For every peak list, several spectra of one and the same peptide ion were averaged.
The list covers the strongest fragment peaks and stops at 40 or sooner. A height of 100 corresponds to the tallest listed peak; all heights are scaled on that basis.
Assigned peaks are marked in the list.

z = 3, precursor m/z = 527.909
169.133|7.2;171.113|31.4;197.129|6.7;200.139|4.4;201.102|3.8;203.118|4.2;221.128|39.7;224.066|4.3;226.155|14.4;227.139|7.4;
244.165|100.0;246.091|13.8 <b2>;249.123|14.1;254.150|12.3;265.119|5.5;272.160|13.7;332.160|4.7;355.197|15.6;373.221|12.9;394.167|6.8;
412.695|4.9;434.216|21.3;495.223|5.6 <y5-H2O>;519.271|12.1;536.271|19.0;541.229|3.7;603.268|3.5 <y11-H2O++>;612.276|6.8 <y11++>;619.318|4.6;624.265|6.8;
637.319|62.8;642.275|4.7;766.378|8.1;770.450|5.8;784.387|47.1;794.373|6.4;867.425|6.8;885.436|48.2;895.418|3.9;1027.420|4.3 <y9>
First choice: MNIPVFHDDQHGTA
Est. probability: 0.60
Also possible: none

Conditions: This one is from Escherichia coli. Precursor fragmentation: HCD.